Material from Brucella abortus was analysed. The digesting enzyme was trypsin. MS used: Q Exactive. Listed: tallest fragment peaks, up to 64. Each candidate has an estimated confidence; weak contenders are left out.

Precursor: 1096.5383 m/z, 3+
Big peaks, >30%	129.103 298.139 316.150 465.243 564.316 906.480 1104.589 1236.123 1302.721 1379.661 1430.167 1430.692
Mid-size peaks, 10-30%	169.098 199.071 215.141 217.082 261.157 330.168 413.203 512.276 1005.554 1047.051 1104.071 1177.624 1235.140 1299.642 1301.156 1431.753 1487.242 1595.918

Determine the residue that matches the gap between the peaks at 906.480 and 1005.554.
A difference of 99.074 is observed; it matches valine (V), residue mass 99.068.

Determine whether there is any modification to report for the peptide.
Yes, the peptide has carbamidomethylation on C6.

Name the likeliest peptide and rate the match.
VSELTC[Carbamidomethyl]EDFNGLEESFKPTVVGWVVGFNK (99%)

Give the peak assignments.
y1-H2O at 129.10, b2-H2O at 169.10, int(SE-H2O) at 199.07, int(LT) at 215.14, int(SE) at 217.08, y2 at 261.16, b3-H2O at 298.14, b3 at 316.15, int(SEL) at 330.17, y4 at 465.24, b5-H2O at 512.28, y5 at 564.32, y8 at 906.48, y9 at 1005.55, y19 2+ at 1047.05, y20 2+ at 1104.07, y21 2+ at 1177.62, y22 2+ at 1235.14, y23 2+ at 1299.64, y12 at 1302.72, y24 2+ at 1379.66, y25 2+ at 1430.17

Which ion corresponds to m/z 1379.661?
The m/z 1379.661 peak is y24 2+, meaning the last 24 residues (CEDFNGLEESFKPTVVGWVVGFNK), charge 2+.

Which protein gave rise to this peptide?
Probable acid stress chaperone HdeA (hdeA, Q577F1), residues 41 to 69.

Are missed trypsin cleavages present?
No.

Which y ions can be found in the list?
y2, y4, y5, y8, y9, y12, y19, y20, y21, y22, y23, y24 and y25.